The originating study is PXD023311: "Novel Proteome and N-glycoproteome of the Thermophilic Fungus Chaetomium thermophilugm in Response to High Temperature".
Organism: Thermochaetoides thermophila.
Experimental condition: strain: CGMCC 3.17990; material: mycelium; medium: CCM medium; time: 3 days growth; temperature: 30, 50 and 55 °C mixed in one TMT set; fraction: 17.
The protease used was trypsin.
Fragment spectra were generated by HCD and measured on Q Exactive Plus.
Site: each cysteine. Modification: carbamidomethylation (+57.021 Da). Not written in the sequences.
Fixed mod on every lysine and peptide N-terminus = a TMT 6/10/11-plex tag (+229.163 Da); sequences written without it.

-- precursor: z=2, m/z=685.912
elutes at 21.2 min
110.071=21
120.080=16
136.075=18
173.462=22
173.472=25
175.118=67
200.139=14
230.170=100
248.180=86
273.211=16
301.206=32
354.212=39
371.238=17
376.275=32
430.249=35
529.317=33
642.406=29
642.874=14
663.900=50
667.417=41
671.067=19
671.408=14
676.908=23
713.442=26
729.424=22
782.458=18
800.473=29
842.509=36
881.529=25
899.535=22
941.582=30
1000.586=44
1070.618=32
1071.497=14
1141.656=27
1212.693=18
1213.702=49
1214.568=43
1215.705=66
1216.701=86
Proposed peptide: AEVLASVTPVR
Confidence: 0.99
Mods: only the fixed ones; Elemental formula: C58[13C]4H108N15[15N]O18; Theoretical neutral mass: 1369.8132 Da; Bonds covered: 9 of 10; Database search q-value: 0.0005; Organism: Chaetomium thermophilum; Stretches of unproven order: P9-V10
Peaks accounted for:
intact tag: 230.170
y1: 175.118
b8: 1000.586
y3-NH3: 354.212
y8: 842.509
b2: 430.249
b3: 529.317
y10: 1070.618
b1: 301.206
y9: 941.582
b4: 642.406
b6: 800.473
b5: 713.442
b7-H2O: 881.529
parent-H2O^2+: 676.908
y7: 729.424
b7: 899.535
b6-H2O: 782.458
y3: 371.238
a1: 273.211